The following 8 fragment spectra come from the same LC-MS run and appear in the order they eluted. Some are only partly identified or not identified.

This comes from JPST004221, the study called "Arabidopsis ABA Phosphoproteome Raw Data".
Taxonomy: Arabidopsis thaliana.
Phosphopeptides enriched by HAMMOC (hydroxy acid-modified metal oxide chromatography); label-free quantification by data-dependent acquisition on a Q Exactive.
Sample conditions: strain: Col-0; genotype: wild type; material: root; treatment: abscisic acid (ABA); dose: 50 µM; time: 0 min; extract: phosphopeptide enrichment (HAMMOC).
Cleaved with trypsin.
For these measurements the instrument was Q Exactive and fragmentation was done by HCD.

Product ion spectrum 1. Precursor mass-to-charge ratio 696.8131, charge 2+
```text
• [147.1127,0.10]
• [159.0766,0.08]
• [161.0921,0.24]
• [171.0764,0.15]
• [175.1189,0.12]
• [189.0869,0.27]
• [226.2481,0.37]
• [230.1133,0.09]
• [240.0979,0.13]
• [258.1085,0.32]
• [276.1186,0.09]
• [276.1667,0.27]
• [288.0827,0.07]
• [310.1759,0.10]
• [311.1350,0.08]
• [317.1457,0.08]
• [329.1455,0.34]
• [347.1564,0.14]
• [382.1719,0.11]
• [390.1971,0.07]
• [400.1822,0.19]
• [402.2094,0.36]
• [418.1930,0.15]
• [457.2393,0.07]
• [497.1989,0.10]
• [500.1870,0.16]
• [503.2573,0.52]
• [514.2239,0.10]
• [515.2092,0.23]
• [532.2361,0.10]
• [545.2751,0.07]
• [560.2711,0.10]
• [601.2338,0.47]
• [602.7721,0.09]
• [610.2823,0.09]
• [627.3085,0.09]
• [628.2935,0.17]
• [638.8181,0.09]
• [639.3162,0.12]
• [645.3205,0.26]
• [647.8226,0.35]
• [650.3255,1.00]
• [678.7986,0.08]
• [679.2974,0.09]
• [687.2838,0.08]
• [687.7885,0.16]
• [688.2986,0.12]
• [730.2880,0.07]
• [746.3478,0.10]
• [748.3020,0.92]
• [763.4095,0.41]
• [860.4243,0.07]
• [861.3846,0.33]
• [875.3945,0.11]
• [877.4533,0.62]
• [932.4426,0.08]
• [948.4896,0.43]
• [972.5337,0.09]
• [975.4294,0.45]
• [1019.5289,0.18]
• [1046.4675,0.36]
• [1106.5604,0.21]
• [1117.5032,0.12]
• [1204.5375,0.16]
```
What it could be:
* TSSAANLFTGS[+79.9663]TR	very likely, 90%
* TSSAANLFTGST[+79.9663]R	long shot, 5%
The fragments leave the site open.
Modifications: phosphorylation on S11 | Matched intensity: 82%
Fragment matches, assuming the first: {"175.1189": "y1", "276.1667": "y2", "500.1870": "y4", "601.2338": "y5", "748.3020": "y6", "861.3846": "y7", "975.4294": "y8", "1046.4675": "y9", "1117.5032": "y10", "1204.5375": "y11", "602.7721": "y11++", "189.0869": "b2", "276.1186": "b3", "347.1564": "b4", "418.1930": "b5", "532.2361": "b6", "645.3205": "b7", "402.2094": "y4-H3PO4", "503.2573": "y5-H3PO4", "650.3255": "y6-H3PO4", "730.2880": "y6-H2O", "763.4095": "y7-H3PO4", "877.4533": "y8-H3PO4", "948.4896": "y9-H3PO4", "1019.5289": "y10-H3PO4", "1106.5604": "y11-H3PO4", "171.0764": "b2-H2O", "258.1085": "b3-H2O", "329.1455": "b4-H2O", "400.1822": "b5-H2O", "514.2239": "b6-H2O", "515.2092": "b6-NH3", "627.3085": "b7-H2O", "628.2935": "b7-NH3", "932.4426": "b10-H2O", "161.0921": "a2", "390.1971": "a5", "647.8226": "precursor-H3PO4++", "688.2986": "precursor-NH3++", "159.0766": "int SA", "230.1133": "int SAA", "317.1457": "int SSAA"}

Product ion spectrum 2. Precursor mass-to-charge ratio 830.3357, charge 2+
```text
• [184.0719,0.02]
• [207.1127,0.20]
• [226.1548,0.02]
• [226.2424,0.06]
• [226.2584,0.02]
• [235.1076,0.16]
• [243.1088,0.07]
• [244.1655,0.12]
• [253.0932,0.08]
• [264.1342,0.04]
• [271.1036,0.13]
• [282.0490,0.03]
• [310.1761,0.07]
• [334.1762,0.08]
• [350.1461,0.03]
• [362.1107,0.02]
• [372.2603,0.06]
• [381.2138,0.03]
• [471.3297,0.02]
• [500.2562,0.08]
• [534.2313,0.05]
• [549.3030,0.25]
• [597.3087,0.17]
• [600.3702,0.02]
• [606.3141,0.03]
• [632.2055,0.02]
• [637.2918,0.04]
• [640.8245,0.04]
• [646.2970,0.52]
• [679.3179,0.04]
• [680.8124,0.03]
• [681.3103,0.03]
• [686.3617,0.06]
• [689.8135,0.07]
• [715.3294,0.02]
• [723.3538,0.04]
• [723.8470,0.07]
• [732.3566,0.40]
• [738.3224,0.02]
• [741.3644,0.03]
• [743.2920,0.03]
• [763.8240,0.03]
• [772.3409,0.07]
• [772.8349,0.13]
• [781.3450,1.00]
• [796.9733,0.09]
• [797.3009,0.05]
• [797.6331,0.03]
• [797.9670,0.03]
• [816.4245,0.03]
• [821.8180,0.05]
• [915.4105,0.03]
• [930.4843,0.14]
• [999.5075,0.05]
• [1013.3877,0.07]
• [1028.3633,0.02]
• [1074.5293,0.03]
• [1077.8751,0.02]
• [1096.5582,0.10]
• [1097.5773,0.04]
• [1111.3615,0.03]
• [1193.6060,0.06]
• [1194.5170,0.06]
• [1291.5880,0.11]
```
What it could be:
* NS[+79.9663]SPPS[+79.9663]PFHPAAYK	near certain, 98%
Modifications: phosphorylation on S2 and phosphorylation on S6 | Matched intensity: 65%
Fragment matches: {"310.1761": "y2", "381.2138": "y3", "549.3030": "y5", "686.3617": "y6", "930.4843": "y8", "1291.5880": "y11", "646.2970": "y11++", "689.8135": "y12++", "282.0490": "b2", "1111.3615": "b9", "999.5075": "y9-H3PO4", "500.2562": "y9-H3PO4++", "1096.5582": "y10-H3PO4", "1193.6060": "y11-H3PO4", "597.3087": "y11-H3PO4++", "637.2918": "y11-H2O++", "640.8245": "y12-H3PO4++", "680.8124": "y12-H2O++", "184.0719": "b2-H3PO4", "271.1036": "b3-H3PO4", "632.2055": "b6-H3PO4", "1013.3877": "b9-H3PO4", "781.3450": "precursor-H3PO4++", "821.8180": "precursor-NH3++", "207.1127": "int AY-CO", "235.1076": "int AY", "362.1107": "int PPS[+79.9663]", "743.2920": "int PPS[+79.9663]PFH", "681.3103": "y12-H2O++ M+1"}

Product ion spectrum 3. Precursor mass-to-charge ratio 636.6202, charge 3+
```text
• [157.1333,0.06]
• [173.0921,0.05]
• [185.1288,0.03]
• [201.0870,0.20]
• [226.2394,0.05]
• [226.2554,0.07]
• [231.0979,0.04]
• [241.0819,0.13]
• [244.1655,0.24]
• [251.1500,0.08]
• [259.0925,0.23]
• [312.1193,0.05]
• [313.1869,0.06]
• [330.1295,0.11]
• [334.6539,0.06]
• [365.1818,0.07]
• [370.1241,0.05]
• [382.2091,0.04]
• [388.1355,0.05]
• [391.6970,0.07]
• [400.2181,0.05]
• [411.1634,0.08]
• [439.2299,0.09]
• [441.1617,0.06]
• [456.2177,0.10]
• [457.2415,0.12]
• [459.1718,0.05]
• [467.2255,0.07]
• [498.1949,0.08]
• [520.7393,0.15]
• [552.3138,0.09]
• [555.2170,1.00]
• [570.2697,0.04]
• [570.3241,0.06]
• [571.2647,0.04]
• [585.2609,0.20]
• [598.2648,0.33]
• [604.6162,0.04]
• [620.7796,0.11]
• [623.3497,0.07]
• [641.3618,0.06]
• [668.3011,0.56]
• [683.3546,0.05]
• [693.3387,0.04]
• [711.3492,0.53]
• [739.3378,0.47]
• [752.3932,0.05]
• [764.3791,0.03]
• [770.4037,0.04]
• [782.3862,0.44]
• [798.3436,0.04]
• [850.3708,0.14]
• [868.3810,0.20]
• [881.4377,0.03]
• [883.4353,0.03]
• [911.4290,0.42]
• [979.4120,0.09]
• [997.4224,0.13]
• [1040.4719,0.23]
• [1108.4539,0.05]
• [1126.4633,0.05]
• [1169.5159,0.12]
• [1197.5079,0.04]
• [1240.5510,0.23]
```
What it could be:
* LHSEMIAEEEAIGSS[+79.9663]PK	near certain, 98%
Modifications: phosphorylation on S15 | Matched intensity: 92% | Protein: SH3 domain-containing protein 1 (SH3P1, Q9C865)
Fragment matches: {"244.1655": "y2", "411.1634": "y3", "498.1949": "y4", "555.2170": "y5", "668.3011": "y6", "334.6539": "y6++", "739.3378": "y7", "868.3810": "y8", "997.4224": "y9", "1126.4633": "y10", "1197.5079": "y11", "251.1500": "b2", "467.2255": "b4", "598.2648": "b5", "711.3492": "b6", "782.3862": "b7", "391.6970": "b7++", "911.4290": "b8", "456.2177": "b8++", "1040.4719": "b9", "520.7393": "b9++", "1169.5159": "b10", "585.2609": "b10++", "1240.5510": "b11", "620.7796": "b11++", "313.1869": "y3-H3PO4", "400.2181": "y4-H3PO4", "457.2415": "y5-H3PO4", "570.3241": "y6-H3PO4", "641.3618": "y7-H3PO4", "770.4037": "y8-H3PO4", "850.3708": "y8-H2O", "979.4120": "y9-H2O", "1108.4539": "y10-H2O", "693.3387": "b6-H2O", "764.3791": "b7-H2O", "439.2299": "a4", "570.2697": "a5", "683.3546": "a6", "883.4353": "a8", "157.1333": "int IA-CO", "173.0921": "int AE-CO", "185.1288": "int IA", "201.0870": "int AE", "231.0979": "int EE-CO", "241.0819": "int EE-H2O", "259.0925": "int EE", "312.1193": "int AEE-H2O", "330.1295": "int AEE", "370.1241": "int EEE-H2O", "388.1355": "int EEE", "459.1718": "int AEEE"}

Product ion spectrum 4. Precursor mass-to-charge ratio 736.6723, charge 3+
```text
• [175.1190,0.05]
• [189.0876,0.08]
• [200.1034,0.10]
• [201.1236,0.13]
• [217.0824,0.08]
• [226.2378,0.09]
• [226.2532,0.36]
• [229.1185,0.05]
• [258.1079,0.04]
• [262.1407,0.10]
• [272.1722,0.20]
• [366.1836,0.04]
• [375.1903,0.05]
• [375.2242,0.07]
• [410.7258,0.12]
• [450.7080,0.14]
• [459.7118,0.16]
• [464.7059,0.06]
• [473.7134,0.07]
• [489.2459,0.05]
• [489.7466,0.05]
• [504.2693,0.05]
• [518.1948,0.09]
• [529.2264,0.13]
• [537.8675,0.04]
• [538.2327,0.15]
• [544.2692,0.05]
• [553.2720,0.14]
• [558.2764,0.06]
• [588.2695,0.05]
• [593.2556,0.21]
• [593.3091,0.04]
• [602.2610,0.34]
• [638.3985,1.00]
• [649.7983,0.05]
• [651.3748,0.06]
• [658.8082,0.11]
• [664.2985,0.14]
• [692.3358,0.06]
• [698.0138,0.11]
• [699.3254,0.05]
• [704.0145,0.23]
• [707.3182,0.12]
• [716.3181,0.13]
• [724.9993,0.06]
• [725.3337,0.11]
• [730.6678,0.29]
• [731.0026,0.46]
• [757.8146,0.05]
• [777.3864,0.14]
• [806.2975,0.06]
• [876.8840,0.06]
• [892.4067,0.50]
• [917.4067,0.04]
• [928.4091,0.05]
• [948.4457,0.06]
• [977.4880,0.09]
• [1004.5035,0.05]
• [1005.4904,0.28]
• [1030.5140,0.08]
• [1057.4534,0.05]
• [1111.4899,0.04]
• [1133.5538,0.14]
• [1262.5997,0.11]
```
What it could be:
* EVARHS[+79.9663]SVEQIDIC[+57.0215]EIDK	likely, 70%
* EVARHSS[+79.9663]VEQIDIC[+57.0215]EIDK	long shot, 30%
The fragments leave the site open.
Protein: Spermidine synthase 2 (SPDSYN2, O48661)
Fragment matches, assuming the first: {"262.1407": "y2", "375.2242": "y3", "504.2693": "y4", "664.2985": "y5", "777.3864": "y6", "892.4067": "y7", "1005.4904": "y8", "1133.5538": "y9", "1262.5997": "y10", "876.8840": "y14++", "229.1185": "b2", "593.3091": "b5", "473.7134": "b8++", "538.2327": "b9++", "602.2610": "b10++", "658.8082": "b11++", "716.3181": "b12++", "917.4067": "b15++", "558.2764": "y9-H2O++", "375.1903": "b7-H3PO4++", "928.4091": "b8-H2O", "464.7059": "b8-H2O++", "977.4880": "b9-H3PO4", "1057.4534": "b9-H2O", "489.2459": "b9-H3PO4++", "529.2264": "b9-H2O++", "553.2720": "b10-H3PO4++", "593.2556": "b10-H2O++", "649.7983": "b11-H2O++", "707.3182": "b12-H2O++", "201.1236": "a2", "704.0145": "precursor-H3PO4+++", "730.6678": "precursor-H2O+++", "731.0026": "precursor-NH3+++", "258.1079": "int EQ", "518.1948": "int DIC[+57.0215]E", "489.7466": "b9-H3PO4++ M+1"}

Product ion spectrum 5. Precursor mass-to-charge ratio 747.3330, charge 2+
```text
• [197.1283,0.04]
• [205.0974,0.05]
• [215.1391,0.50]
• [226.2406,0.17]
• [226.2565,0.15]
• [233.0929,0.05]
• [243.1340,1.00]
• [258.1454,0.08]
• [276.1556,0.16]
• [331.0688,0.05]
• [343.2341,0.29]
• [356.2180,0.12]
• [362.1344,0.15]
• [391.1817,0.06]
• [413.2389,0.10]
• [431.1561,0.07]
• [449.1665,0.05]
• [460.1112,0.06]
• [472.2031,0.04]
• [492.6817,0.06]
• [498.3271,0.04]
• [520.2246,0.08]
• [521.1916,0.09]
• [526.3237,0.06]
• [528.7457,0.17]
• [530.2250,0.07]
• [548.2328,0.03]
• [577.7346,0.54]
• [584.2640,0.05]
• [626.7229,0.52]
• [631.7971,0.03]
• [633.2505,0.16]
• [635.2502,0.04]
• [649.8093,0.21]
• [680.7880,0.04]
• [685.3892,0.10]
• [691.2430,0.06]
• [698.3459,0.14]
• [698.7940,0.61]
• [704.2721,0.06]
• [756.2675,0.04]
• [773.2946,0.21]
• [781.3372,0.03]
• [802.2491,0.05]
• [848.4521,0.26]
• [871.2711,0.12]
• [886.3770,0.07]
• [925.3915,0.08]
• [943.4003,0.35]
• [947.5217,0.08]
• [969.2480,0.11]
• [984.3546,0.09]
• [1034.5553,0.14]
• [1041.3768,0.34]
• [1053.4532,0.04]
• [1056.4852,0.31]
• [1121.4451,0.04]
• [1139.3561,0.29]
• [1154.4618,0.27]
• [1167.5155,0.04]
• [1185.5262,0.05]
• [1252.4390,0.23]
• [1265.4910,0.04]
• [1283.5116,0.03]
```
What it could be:
* S[+79.9663]YESVYGDAVPVK	very likely, 90%
Modifications: phosphorylation on S1 | Matched intensity: 15% | Protein: Proteasome subunit alpha type-3 (PAG1, O23715)
Fragment matches: {"343.2341": "y3", "685.3892": "y7", "848.4521": "y8", "947.5217": "y9", "1034.5553": "y10", "331.0688": "b2", "460.1112": "b3", "233.0929": "b2-H3PO4", "362.1344": "b3-H3PO4", "449.1665": "b4-H3PO4", "548.2328": "b5-H3PO4", "1053.4532": "b10-H3PO4", "698.3459": "precursor-H3PO4++"}

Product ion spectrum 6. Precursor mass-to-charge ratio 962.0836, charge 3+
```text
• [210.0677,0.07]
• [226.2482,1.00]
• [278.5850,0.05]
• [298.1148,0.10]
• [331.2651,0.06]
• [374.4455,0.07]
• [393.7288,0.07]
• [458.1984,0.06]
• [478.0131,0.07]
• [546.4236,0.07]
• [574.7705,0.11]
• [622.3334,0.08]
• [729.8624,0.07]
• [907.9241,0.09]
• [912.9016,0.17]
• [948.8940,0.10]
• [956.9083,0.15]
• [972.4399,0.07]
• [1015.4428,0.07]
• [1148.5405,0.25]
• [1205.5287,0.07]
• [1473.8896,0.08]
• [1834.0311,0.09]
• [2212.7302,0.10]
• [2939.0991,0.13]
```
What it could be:
* NNSAAGLETNPDLGTNS[+79.9663]PDNAEQTFAR	toss-up, 55%
* NNSAAGLETNPDLGT[+79.9663]NSPDNAEQTFAR	long shot, 5%
The fragments leave the site open.
Fragment matches, assuming the first: {"622.3334": "y5", "1148.5405": "y10", "574.7705": "y10++", "956.9083": "y17++", "458.1984": "b5", "972.4399": "b10", "907.9241": "y17-H3PO4++", "1205.5287": "y22-NH3++", "298.1148": "b3-H2O"}

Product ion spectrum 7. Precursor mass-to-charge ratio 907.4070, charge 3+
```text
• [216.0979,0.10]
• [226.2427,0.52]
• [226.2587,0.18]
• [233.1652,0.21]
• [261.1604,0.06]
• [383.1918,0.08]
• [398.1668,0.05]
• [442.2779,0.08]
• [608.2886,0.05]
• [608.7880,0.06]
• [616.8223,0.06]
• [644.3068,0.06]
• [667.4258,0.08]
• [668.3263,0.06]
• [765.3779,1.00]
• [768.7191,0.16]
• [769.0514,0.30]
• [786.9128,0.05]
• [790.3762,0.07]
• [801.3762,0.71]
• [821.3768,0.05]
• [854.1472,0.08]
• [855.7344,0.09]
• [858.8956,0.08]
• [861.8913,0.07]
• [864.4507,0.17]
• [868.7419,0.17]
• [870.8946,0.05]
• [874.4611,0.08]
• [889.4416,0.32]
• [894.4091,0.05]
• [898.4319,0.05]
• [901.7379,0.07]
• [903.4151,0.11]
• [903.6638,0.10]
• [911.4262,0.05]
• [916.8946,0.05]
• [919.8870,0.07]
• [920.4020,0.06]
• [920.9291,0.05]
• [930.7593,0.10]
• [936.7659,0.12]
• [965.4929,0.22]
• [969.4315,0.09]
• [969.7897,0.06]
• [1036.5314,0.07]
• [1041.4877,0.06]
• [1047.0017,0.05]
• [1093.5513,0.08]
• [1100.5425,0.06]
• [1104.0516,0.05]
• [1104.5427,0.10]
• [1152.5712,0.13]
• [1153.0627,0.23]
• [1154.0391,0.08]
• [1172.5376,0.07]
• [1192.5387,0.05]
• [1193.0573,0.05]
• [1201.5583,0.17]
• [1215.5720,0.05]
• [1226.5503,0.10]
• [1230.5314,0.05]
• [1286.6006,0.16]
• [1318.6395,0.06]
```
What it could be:
* FLDEERVPNDASS[+79.9663]SGATVPSGFTEK	toss-up, 40%
* FLDEERVPNDASSS[+79.9663]GATVPSGFTEK	long shot, 35%
* FLDEERVPNDAS[+79.9663]SSGATVPSGFTEK	long shot, 25%
The fragments leave the site open.
Fragment matches, assuming the first: {"668.3263": "y6", "765.3779": "y7", "383.1918": "y7++", "864.4507": "y8", "965.4929": "y9", "1036.5314": "y10", "1093.5513": "y11", "1230.5314": "y23++", "261.1604": "b2", "790.3762": "b6", "889.4416": "b7", "1100.5425": "b9", "1215.5720": "b10", "608.2886": "b10++", "1286.6006": "b11", "919.8870": "b17-H2O++", "233.1652": "a2", "901.7379": "precursor-NH3+++", "216.0979": "int SGA", "398.1668": "int PNDA", "608.7880": "b10++ M+1"}

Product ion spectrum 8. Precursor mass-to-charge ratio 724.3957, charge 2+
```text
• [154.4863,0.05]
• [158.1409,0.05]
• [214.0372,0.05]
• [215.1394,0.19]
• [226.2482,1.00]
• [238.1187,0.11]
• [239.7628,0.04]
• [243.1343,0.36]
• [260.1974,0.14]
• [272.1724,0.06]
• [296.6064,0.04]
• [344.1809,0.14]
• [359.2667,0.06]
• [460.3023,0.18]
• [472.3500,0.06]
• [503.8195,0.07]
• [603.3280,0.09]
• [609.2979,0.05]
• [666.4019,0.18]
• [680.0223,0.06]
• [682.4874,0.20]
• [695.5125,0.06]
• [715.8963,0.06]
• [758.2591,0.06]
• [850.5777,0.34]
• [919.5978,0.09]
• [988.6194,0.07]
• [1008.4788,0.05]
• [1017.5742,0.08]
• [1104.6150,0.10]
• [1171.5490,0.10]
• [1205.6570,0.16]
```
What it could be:
* IETSS[+79.9663]PAPILVLK	near certain, 99%
Modifications: phosphorylation on S5 | Matched intensity: 52%
Fragment matches: {"260.1974": "y2", "359.2667": "y3", "472.3500": "y4", "682.4874": "y6", "850.5777": "y8", "1017.5742": "y9", "1104.6150": "y10", "1205.6570": "y11", "603.3280": "y11++", "243.1343": "b2", "344.1809": "b3", "919.5978": "y9-H3PO4", "460.3023": "y9-H3PO4++", "503.8195": "y10-H3PO4++", "215.1394": "a2"}